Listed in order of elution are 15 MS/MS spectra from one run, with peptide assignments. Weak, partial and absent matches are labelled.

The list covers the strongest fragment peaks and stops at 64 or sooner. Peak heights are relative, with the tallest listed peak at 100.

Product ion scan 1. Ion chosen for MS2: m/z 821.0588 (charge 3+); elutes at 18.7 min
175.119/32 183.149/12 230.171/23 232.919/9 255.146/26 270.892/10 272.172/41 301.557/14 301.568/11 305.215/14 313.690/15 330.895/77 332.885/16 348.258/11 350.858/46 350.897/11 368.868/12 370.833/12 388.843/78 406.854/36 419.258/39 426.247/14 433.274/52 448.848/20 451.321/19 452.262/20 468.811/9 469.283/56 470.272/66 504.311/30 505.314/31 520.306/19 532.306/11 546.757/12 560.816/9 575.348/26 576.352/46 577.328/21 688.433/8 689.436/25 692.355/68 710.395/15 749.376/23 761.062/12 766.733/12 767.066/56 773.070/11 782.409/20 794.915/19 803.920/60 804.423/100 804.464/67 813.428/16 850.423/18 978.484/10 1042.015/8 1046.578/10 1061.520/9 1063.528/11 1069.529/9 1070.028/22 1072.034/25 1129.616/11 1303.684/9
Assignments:
175.12	y1
272.17	y2
470.27	y4
313.69	y5(2+)
469.28	y8(2+)
419.26	b1
520.31	b2
577.33	b3
692.36	b4
749.38	b5
850.42	b6
978.48	b7
255.15	y2-NH3
452.26	y4-H2O
710.40	y6-NH3
532.31	y10-H3PO4(2+)
305.22	whole tag
ID: [TMTpro]-NTGN[Deamidated]GTQSSM[Oxidation]GS[Phospho]PLTRPTPR picked at isotope +1
Estimated probability: 90%
Could also be: -
Measured neutral mass: 2460.155 Da (M+1 peak)

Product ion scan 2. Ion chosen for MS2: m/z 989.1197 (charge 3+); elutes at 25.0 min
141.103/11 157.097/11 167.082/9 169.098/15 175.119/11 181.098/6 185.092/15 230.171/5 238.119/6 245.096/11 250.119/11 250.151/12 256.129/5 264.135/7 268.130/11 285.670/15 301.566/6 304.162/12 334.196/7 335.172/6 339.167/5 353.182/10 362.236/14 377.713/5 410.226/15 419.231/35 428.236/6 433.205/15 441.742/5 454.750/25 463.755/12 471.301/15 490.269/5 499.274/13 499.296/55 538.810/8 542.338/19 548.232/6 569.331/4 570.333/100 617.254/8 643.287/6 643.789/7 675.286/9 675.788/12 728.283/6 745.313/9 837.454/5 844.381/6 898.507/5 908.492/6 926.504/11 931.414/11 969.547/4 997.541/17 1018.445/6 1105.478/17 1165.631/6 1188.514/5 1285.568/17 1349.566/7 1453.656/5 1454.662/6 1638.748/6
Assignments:
175.12	y1
304.16	y2
433.21	y3
548.23	y4
362.24	b1
499.30	b2
250.15	b2(2+)
570.33	b3
285.67	b3(2+)
334.20	b4(2+)
377.71	b5(2+)
428.24	b6(2+)
926.50	b7
463.76	b7(2+)
997.54	b8
499.27	b8(2+)
1165.63	b10
617.25	y5-H3PO4
745.31	y6-H3PO4
844.38	y7-H3PO4
931.41	y8-H3PO4
1018.45	y9-H3PO4
1105.48	y10-H3PO4
1349.57	y12-H3PO4
675.29	y12-H3PO4(2+)
837.45	b6-H2O
419.23	b6-H2O(2+)
908.49	b7-H2O
454.75	b7-H2O(2+)
490.27	b8-H2O(2+)
471.30	a2
542.34	a3
898.51	a7
969.55	a8
141.10	int. AP-CO
157.10	int. PS-CO
167.08	int. PS-H2O
169.10	int. AP
185.09	int. PS
238.12	int. APS-H2O
245.10	int. PM[Oxidation]
256.13	int. APS
353.18	int. PAPS
675.79	y12-H3PO4(2+)+i
ID: [TMTpro]-GHAPSTAAPAPSPAPM[Oxidation]SSSVQS[Phospho]DEER picked at isotope +1
Estimated probability: 99%
Could also be: -
Measured neutral mass: 2964.337 Da (M+1 peak)

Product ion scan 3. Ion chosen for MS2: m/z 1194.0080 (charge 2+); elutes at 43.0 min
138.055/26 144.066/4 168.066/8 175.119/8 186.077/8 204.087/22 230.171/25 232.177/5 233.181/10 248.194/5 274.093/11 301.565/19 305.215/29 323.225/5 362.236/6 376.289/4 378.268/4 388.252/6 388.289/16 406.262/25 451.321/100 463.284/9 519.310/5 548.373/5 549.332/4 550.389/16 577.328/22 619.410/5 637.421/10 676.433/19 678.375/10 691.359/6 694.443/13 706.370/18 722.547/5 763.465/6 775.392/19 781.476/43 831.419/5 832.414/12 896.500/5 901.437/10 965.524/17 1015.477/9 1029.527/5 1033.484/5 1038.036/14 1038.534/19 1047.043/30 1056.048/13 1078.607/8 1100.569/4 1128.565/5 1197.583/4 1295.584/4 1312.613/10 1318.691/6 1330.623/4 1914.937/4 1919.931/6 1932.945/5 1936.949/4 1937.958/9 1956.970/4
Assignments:
451.32	y1
550.39	y2
637.42	y3
694.44	y4
781.48	y5
896.50	y6
406.26	b1
463.28	b2
577.33	b3
706.37	b4
619.41	y3-H2O
676.43	y4-H2O
763.47	y5-H2O
965.52	y7-H3PO4
1078.61	y8-H3PO4
775.39	b5-H3PO4
832.41	b6-H3PO4
378.27	a1
549.33	a3
678.38	a4
305.22	whole tag
ID: [TMTpro]-TGNES[Phospho]GS[Phospho]NLS[Phospho]DSGSVK[TMTpro]
Estimated probability: 95%
Could also be: -
Measured neutral mass: 2386.001 Da

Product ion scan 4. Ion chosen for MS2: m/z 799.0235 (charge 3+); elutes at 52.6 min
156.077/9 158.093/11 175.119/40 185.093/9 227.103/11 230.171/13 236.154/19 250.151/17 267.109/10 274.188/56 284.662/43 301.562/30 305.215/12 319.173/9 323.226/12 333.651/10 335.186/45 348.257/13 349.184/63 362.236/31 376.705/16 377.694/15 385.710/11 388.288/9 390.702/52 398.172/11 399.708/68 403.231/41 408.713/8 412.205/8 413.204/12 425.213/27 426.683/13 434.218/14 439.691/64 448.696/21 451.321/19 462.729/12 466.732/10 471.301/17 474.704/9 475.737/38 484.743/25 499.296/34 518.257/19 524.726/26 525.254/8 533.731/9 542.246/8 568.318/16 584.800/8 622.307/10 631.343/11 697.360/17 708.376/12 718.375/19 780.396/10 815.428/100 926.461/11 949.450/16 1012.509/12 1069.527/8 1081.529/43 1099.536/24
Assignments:
175.12	y1
274.19	y2
403.23	y3
518.26	y4
631.34	y5
718.38	y6
815.43	y7
362.24	b1
499.30	b2
250.15	b2(2+)
333.65	b3(2+)
398.17	b4(2+)
448.70	b5(2+)
158.09	y1-NH3
926.46	y8-NH3
1012.51	y9-H3PO4
1099.54	y10-H3PO4
568.32	b3-H3PO4
284.66	b3-H3PO4(2+)
697.36	b4-H3PO4
349.18	b4-H3PO4(2+)
399.71	b5-H3PO4(2+)
439.69	b5-H2O(2+)
533.73	b7-H2O(2+)
471.30	a2
185.09	int. PS
413.20	int. PSID
542.25	int. PSIDE
305.22	whole tag
ID: [TMTpro]-GHS[Phospho]ETSTLSS[Phospho]QPSIDEVR picked at isotope +1
Estimated probability: 75%
Could also be: [TMTpro]-GHS[Phospho]ETSTLS[Phospho]SQPSIDEVR picked at isotope +1 - 10%; [TMTpro]-GHS[Phospho]ETST[Phospho]LSSQPSIDEVR picked at isotope +1 - 5%
Measured neutral mass: 2394.049 Da (M+1 peak)

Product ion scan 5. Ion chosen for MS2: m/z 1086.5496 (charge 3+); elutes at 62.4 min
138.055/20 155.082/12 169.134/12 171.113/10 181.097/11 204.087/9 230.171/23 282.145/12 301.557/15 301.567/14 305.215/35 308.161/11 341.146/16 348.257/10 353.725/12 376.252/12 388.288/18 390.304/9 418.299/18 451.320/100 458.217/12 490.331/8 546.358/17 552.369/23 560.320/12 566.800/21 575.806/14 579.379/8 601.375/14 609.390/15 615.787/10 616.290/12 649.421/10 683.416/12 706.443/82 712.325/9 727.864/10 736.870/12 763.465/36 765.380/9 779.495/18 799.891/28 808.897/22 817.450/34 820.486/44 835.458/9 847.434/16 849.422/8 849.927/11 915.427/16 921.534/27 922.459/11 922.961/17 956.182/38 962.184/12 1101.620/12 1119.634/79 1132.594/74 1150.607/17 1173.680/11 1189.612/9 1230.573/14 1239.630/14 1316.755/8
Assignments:
451.32	y1
552.37	y2
609.39	y3
706.44	y4
353.73	y4(2+)
763.47	y5
820.49	y6
921.53	y7
1119.63	y9
560.32	y9(2+)
376.25	b1
915.43	b5
458.22	b5(2+)
1230.57	b8
615.79	b8(2+)
1101.62	y9-H2O
835.46	y15-NH3(2+)
601.38	b3-H3PO4
817.45	b5-H3PO4
1132.59	b8-H3PO4
566.80	b8-H3PO4(2+)
1189.61	b9-H3PO4
712.33	b11-H2O(2+)
736.87	b12-H3PO4(2+)
765.38	b13-H3PO4(2+)
808.90	b14-H3PO4(2+)
922.46	b16-H3PO4(2+)
348.26	a1
155.08	int. GP
341.15	int. GPGE
305.22	whole tag
616.29	b8(2+)+i
922.96	b16-H3PO4(2+)+i
ID: [TMTpro]-ARS[Phospho]TDSLDGPGEGSVQPVPTTGGPGTK[TMTpro] picked at isotope +1
Estimated probability: 85%
Could also be: [TMTpro]-ARST[Phospho]DSLDGPGEGSVQPVPTTGGPGTK[TMTpro] picked at isotope +1 - 5%
Measured neutral mass: 3256.627 Da (M+1 peak)

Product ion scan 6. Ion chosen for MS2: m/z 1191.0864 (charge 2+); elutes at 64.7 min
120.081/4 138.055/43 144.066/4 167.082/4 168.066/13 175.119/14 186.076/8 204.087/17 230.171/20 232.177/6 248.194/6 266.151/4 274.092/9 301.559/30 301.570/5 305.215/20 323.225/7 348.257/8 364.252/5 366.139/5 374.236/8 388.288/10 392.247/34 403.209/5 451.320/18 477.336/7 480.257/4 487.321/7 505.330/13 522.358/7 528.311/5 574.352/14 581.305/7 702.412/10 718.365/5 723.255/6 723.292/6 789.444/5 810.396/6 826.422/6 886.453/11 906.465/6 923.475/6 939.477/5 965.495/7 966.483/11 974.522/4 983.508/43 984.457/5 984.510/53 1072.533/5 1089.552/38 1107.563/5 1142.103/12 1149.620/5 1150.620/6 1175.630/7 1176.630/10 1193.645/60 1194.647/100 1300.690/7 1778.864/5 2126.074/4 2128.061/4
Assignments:
175.12	y1
480.26	y4
581.31	y5
718.37	y6
886.45	y8
983.51	y9
1193.65	y11
392.25	b1
505.33	b2
965.50	y9-H2O
966.48	y9-NH3
1175.63	y11-H2O
487.32	b2-H2O
574.35	b3-H3PO4
702.41	b4-H3PO4
789.44	b5-H3PO4
974.52	b7-H3PO4
1089.55	b8-H3PO4
364.25	a1
477.34	a2
266.15	int. PPA
403.21	int. PPAH
120.08	imm. F
305.22	whole tag
984.51	y9+i
1176.63	y11-H2O+i
1194.65	y11+i
ID: [TMTpro]-SLS[Phospho]QSQGDPLPPAHTGTFR picked at isotope +1
Estimated probability: 85%
Could also be: [TMTpro]-SLSQS[Phospho]QGDPLPPAHTGTFR picked at isotope +1 - 10%
Measured neutral mass: 2380.158 Da (M+1 peak)

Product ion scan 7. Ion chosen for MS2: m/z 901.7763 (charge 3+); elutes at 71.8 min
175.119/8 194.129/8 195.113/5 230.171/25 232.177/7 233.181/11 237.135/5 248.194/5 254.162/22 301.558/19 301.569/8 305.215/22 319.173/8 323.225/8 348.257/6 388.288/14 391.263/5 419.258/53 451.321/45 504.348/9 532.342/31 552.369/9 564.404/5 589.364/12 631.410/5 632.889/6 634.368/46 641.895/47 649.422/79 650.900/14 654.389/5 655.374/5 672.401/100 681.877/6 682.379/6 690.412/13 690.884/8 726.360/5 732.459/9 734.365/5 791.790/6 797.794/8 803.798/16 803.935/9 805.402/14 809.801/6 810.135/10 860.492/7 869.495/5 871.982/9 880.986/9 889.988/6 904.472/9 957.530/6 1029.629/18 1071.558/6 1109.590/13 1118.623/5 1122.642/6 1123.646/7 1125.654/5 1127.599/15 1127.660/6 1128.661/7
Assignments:
451.32	y1
552.37	y2
649.42	y3
1127.60	y7
690.88	y9(2+)
419.26	b1
532.34	b2
589.36	b3
690.41	b4
631.41	y3-H2O
732.46	y4-H3PO4
1029.63	y7-H3PO4
1109.59	y7-H2O
641.90	y9-H3PO4(2+)
681.88	y9-H2O(2+)
672.40	b4-H2O
957.53	b7-H3PO4
391.26	a1
504.35	a2
254.16	int. PR
305.22	whole tag
682.38	y9-H2O(2+)+i
ID: [TMTpro]-NLGTPTS[Phospho]ST[Phospho]PRPSIT[Phospho]PTK[TMTpro]
Estimated probability: 40%
Could also be: [TMTpro]-NLGTPT[Phospho]SST[Phospho]PRPSIT[Phospho]PTK[TMTpro] - 25%; [TMTpro]-NLGTPTSS[Phospho]T[Phospho]PRPSIT[Phospho]PTK[TMTpro] - 15%; [TMTpro]-NLGT[Phospho]PTSST[Phospho]PRPSIT[Phospho]PTK[TMTpro] - 5%; other - 15%
Measured neutral mass: 2702.307 Da

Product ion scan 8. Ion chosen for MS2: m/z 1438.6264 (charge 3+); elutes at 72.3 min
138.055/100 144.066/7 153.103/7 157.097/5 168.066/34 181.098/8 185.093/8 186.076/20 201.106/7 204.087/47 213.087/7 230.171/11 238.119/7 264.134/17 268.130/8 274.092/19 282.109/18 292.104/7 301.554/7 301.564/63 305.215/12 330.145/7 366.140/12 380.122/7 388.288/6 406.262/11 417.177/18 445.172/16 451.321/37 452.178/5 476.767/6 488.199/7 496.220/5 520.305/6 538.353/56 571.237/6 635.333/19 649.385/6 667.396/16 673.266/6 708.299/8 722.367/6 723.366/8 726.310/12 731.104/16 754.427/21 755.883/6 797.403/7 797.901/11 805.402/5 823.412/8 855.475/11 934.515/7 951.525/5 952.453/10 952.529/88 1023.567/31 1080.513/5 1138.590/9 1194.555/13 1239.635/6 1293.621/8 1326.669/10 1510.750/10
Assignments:
451.32	y1
538.35	y2
667.40	y3
754.43	y4
855.48	y5
952.53	y6
476.77	y6(2+)
1023.57	y7
1138.59	y8
1239.64	y9
1326.67	y10
1510.75	y12
755.88	y12(2+)
406.26	b1
520.31	b2
635.33	b3
722.37	b4
823.41	b5
952.45	b6
1080.51	b7
1194.56	b8
1293.62	b9
649.39	y3-H2O
934.52	y6-H2O
797.40	y13-H3PO4(2+)
805.40	b5-H2O
157.10	int. PS-CO
185.09	int. PS
213.09	int. PD
380.12	int. PTT[Phospho]
488.20	int. PSSTD
305.22	whole tag
723.37	b4+i
797.90	y13-H3PO4(2+)+i
ID: [TMTpro]-TNDSTEQNVSDGT[Phospho]PMPDSYPTT[Phospho]PSSTDAPTSESK[TMTpro] picked at isotope +1
Estimated probability: 35%
Could also be: [TMTpro]-TNDSTEQNVS[Phospho]DGTPMPDSYPTT[Phospho]PSSTDAPTSESK[TMTpro] picked at isotope +1 - 15%; [TMTpro]-TNDSTEQNVSDGTPMPDS[Phospho]YPTT[Phospho]PSSTDAPTSESK[TMTpro] picked at isotope +1 - 10%; [TMTpro]-TNDSTEQNVS[Phospho]DGT[Phospho]PMPDSYPTTPSSTDAPTSESK[TMTpro] picked at isotope +1 - 5%; other - 35%
Measured neutral mass: 4312.857 Da (M+1 peak)

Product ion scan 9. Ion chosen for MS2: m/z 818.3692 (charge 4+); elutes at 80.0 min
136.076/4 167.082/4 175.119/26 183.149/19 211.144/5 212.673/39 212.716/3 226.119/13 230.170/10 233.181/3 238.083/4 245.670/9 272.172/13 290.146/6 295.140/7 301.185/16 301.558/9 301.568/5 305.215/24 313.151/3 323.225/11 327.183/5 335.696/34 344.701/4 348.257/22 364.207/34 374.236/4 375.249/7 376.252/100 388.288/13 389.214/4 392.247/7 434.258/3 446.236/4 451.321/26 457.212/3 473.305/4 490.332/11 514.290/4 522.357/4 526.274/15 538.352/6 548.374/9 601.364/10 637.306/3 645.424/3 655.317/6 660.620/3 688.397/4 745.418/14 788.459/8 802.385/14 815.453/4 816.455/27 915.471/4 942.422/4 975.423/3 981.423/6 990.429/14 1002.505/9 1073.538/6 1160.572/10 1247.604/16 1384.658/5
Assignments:
175.12	y1
290.15	y2
389.21	y3
526.27	y4
655.32	y5
802.39	y6
915.47	y7
1002.51	y8
1073.54	y9
1160.57	y10
1247.60	y11
1384.66	y12
660.62	y17(3+)
376.25	b1
473.31	b2
601.36	b3
688.40	b4
745.42	b5
816.46	b6
637.31	y5-H2O
348.26	a1
788.46	a6
183.15	int. PL-CO
211.14	int. PL
226.12	int. PQ
295.14	int. PQS-H2O
313.15	int. PQS
305.22	whole tag
ID: [TMTpro]-APQSGAPLPS[Phospho]S[Phospho]GNEQHSSASIFEHVDR picked at isotope +1
Estimated probability: 55%
Could also be: [TMTpro]-APQSGAPLPS[Phospho]S[Phospho]GN[Deamidated]EQHSSASIFEHVDR - 30%; [TMTpro]-APQSGAPLPS[Phospho]S[Phospho]GNEQ[Deamidated]HSSASIFEHVDR - 10%
Measured neutral mass: 3269.448 Da (M+1 peak)

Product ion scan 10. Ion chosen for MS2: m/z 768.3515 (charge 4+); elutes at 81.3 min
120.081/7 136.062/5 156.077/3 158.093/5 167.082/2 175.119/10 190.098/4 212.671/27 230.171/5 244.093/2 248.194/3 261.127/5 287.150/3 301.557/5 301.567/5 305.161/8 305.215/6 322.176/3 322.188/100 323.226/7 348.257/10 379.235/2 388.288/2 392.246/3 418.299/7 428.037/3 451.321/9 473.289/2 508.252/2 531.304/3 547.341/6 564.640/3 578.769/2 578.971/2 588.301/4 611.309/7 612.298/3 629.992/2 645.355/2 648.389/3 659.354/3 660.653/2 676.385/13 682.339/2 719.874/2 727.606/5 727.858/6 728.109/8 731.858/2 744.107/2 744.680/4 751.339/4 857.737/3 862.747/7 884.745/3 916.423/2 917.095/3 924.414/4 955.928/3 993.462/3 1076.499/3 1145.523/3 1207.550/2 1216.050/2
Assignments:
175.12	y1
322.19	y2
508.25	y4
751.34	y6
993.46	y8
418.30	b1
547.34	b2
676.39	b3
473.29	b5(2+)
659.35	b9(2+)
588.30	b13(3+)
158.09	y1-NH3
305.16	y2-NH3
1076.50	y9-CH4SO
648.39	a3
244.09	int. NE
120.08	imm. F
305.22	whole tag
ID: [TMTpro]-LEELRDGAESSRDS[Phospho]M[Oxidation]EINEADFR picked at isotope +1
Estimated probability: 35%
Could also be: [TMTpro]-LEELRDGAESS[Phospho]RDSM[Oxidation]EINEADFR picked at isotope +1 - 30%; [TMTpro]-LEELRDGAES[Phospho]SRDSM[Oxidation]EINEADFR picked at isotope +1 - 30%
Measured neutral mass: 3069.377 Da (M+1 peak)

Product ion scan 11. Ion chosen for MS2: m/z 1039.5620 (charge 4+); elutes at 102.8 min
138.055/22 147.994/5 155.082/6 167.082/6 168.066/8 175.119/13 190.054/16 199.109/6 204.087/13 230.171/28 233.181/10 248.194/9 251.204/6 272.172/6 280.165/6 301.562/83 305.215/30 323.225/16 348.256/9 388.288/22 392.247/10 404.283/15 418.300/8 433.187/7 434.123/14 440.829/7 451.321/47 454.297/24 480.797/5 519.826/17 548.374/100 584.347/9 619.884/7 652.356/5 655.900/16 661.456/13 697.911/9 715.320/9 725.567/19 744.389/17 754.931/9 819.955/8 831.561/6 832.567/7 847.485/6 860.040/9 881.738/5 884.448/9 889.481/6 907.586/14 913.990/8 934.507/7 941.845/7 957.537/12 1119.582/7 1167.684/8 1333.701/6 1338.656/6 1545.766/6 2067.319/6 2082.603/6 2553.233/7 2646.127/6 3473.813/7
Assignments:
451.32	y1
548.37	y2
661.46	y3
831.56	y5
404.28	b1
519.83	b4(2+)
1167.68	b5
584.35	b5(2+)
697.91	b7(2+)
754.93	b8(2+)
889.48	b11-H3PO4(2+)
305.22	whole tag
832.57	y5+i
ID: [TMTpro]-VSK[TMTpro]DEVQNEGT[Phospho]AAESDSPLK[TMTpro]EDGLLPK[TMTpro] picked at isotope +2
Estimated probability: 65%
Could also be: [TMTpro]-VSK[TMTpro]DEVQNEGTAAESDS[Phospho]PLK[TMTpro]EDGLLPK[TMTpro] picked at isotope +2 - 15%; [TMTpro]-VSK[TMTpro]DEVQNEGTAAES[Phospho]DSPLK[TMTpro]EDGLLPK[TMTpro] picked at isotope +2 - 5%
Measured neutral mass: 4154.219 Da (M+2 peak)

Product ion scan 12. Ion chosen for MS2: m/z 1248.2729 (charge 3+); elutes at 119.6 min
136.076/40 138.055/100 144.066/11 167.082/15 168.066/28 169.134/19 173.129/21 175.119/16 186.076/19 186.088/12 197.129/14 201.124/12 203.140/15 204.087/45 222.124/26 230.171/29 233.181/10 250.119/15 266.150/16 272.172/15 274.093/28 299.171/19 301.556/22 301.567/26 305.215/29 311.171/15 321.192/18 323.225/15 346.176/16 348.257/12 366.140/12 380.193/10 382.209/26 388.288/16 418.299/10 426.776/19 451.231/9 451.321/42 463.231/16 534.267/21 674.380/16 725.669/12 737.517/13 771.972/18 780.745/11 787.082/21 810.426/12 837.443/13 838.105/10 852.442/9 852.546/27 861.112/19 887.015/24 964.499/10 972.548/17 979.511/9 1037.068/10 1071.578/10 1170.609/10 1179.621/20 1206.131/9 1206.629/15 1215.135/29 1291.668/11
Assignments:
203.14	y2
737.52	b1
852.55	b2
426.78	b2(2+)
771.97	b5(2+)
887.02	b7(2+)
972.55	b9(2+)
1037.07	b10(2+)
1071.58	b11-H3PO4(2+)
1179.62	b13-H3PO4(2+)
1215.14	b14-H3PO4(2+)
136.08	imm. Y
305.22	whole tag
ID: [TMTpro]-K[TMTpro]DK[TMTpro]EETEGNES[Phospho]SEATS[Phospho]PVNAIYSLA picked at isotope +1
Estimated probability: 45%
Could also be: [TMTpro]-K[TMTpro]DK[TMTpro]EETEGNES[Phospho]SEATSPVNAIYS[Phospho]LA picked at isotope +1 - 15%; [TMTpro]-K[TMTpro]DK[TMTpro]EETEGNESS[Phospho]EATS[Phospho]PVNAIYSLA picked at isotope +1 - 5%; [TMTpro]-K[TMTpro]DK[TMTpro]EETEGNES[Phospho]SEAT[Phospho]SPVNAIYSLA picked at isotope +1 - 5%; other - 30%
Measured neutral mass: 3741.797 Da (M+1 peak)

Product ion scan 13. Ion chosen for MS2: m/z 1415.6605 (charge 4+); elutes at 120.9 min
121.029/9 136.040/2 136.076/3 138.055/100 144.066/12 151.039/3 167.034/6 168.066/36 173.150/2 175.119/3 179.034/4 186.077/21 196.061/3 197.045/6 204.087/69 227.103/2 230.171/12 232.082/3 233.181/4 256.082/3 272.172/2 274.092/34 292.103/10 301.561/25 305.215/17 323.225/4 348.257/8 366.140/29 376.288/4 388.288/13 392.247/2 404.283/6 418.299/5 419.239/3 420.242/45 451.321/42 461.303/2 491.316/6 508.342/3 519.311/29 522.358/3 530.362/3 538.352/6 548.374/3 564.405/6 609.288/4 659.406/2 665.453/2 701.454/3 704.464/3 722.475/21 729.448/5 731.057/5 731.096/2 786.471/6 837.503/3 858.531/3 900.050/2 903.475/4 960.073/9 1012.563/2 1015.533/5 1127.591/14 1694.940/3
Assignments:
451.32	y1
564.41	y2
665.45	y3
722.48	y4
837.50	y5
420.24	b1
519.31	b2
729.45	b4
786.47	b5
1012.56	b7
1127.59	b8
1015.53	b13(2+)
704.46	y4-H2O
392.25	a1
491.32	a2
701.45	a4
609.29	int. PLGPED
659.41	int. PK[TMTpro]E
903.48	int. PK[TMTpro]EED
136.08	imm. Y
305.22	whole tag
ID: [TMTpro]-DVPLGPEDPK[TMTpro]EEDGS[Phospho]FDYS[Phospho]DEDNK[TMTpro]PLQGS[Phospho]QTS[Phospho]LDGTIK[TMTpro]
Estimated probability: 10%
Could also be: [TMTpro]-DVPLGPEDPK[TMTpro]EEDGSFDYS[Phospho]DEDNK[TMTpro]PLQGS[Phospho]QT[Phospho]S[Phospho]LDGTIK[TMTpro] - 10%; [TMTpro]-DVPLGPEDPK[TMTpro]EEDGS[Phospho]FDYSDEDNK[TMTpro]PLQGS[Phospho]QT[Phospho]S[Phospho]LDGTIK[TMTpro] - 10%; [TMTpro]-DVPLGPEDPK[TMTpro]EEDGS[Phospho]FDYS[Phospho]DEDNK[TMTpro]PLQGSQT[Phospho]S[Phospho]LDGTIK[TMTpro] - 10%; other - 60%
Measured neutral mass: 5658.613 Da

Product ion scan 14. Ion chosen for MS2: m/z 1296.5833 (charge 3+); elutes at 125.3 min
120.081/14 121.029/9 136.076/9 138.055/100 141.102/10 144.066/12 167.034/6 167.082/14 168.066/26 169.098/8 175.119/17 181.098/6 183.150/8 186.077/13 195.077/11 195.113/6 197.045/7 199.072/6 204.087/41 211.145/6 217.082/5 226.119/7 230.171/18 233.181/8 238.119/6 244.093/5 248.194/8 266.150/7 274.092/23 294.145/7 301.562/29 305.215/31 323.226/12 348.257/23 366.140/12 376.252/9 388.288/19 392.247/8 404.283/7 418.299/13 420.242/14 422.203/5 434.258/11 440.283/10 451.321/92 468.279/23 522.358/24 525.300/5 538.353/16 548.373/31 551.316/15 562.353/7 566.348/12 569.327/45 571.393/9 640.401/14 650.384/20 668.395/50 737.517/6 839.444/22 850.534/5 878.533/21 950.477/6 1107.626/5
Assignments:
451.32	y1
566.35	y2
839.44	y5
468.28	b1
569.33	b2
668.40	b3
878.53	b5
950.48	y6-H2O
551.32	b2-H2O
650.38	b3-H2O
440.28	a1
640.40	a3
850.53	a5
120.08	imm. F
136.08	imm. Y
305.22	whole tag
ID: [TMTpro]-YTVPLPS[Phospho]PVQDS[Phospho]EN[Deamidated]LSGESGSFYEGTDDK[TMTpro]
Estimated probability: 40%
Could also be: [TMTpro]-YTVPLPS[Phospho]PVQ[Deamidated]DS[Phospho]ENLSGESGSFYEGTDDK[TMTpro] - 10%; [TMTpro]-YTVPLPS[Phospho]PVQDS[Phospho]ENLSGESGSFYEGTDDK[TMTpro] picked at isotope +1 - 10%; [TMTpro]-YTVPLPS[Phospho]PVQDSENLS[Phospho]GESGSFYEGTDDK[TMTpro] picked at isotope +1 - 5%; other - 35%
Measured neutral mass: 3886.728 Da

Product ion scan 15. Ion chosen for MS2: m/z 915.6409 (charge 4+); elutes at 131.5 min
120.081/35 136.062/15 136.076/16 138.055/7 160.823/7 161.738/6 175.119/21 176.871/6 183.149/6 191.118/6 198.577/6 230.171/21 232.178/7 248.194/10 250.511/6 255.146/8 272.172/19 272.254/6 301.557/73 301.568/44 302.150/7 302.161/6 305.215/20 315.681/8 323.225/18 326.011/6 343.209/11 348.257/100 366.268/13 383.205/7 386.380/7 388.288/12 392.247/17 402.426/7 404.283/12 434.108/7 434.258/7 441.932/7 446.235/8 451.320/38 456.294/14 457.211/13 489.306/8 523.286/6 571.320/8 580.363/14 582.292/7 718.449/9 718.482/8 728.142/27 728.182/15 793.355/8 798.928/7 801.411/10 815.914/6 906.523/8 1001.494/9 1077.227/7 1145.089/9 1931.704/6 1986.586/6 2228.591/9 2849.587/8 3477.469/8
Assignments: no assignments
ID: not identified
Measured neutral mass: 3658.534 Da

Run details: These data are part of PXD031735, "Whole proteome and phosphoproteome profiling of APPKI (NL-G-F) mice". Taxon: Mus musculus. Sample details: material: brain. The digesting enzyme was trypsin. Data were collected with HCD fragmentation on Q Exactive HF.